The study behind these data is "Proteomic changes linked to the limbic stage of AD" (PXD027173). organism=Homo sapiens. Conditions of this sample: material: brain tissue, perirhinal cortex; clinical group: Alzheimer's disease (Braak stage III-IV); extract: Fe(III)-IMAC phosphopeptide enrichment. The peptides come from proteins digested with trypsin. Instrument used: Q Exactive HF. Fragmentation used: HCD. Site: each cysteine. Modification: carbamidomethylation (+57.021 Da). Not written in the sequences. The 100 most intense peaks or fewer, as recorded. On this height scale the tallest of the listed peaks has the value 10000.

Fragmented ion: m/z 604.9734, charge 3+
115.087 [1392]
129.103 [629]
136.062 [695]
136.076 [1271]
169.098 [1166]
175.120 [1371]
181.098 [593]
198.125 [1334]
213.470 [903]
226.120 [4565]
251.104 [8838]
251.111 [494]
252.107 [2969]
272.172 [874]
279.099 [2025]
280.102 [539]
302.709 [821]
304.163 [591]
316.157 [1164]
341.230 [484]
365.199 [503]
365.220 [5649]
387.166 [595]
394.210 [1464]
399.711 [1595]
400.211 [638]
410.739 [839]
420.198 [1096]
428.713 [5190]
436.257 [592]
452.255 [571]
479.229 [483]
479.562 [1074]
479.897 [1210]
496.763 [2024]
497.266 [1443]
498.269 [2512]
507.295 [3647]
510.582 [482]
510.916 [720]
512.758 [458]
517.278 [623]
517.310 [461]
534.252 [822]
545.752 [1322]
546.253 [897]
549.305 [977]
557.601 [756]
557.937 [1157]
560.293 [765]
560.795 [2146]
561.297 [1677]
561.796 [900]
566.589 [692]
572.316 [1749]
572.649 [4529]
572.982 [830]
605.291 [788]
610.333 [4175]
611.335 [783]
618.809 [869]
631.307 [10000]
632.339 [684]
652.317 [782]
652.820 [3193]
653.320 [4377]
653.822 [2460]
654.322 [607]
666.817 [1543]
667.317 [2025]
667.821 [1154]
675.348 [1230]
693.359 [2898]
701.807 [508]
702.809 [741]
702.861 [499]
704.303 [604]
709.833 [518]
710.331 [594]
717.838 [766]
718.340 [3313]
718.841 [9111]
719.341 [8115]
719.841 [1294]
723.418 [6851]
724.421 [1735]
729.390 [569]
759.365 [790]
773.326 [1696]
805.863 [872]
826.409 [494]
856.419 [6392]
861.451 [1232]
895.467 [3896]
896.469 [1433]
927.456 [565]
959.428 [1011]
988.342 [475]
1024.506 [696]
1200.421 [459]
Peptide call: ALRPGDLPPS[Phospho]PDDVKR
Match probability: 99%
Mods: phosphorylation on S10 | Elemental formula: C75H126N23O27P | Precursor mass error: +2.9 ppm | Bond coverage: 8 of 15 | Organism: Homo sapiens | Residues whose order the peaks leave open: A1-R3, P4-D6, P9-S10, D13-K15
Annotated peaks:
* 175.120 = y1
* 517.310 = y4
* 632.339 = y5
* 729.390 = y6
* 365.199 = y6²⁺
* 545.752 = y9²⁺
* 341.230 = b3
* 610.333 = b6
* 723.418 = b7
* 410.739 = b8²⁺
* 399.711 = y7-H3PO4²⁺
* 895.467 = y8-H3PO4
* 496.763 = y9-H3PO4²⁺
* 534.252 = b10-NH3²⁺
* 572.316 = prec-H3PO4³⁺
* 400.211 = y7-H3PO4²⁺+i
* 497.266 = y9-H3PO4²⁺+i
* 546.253 = y9²⁺+i
* 611.335 = b6+i
* 724.421 = b7+i
* 896.469 = y8-H3PO4+i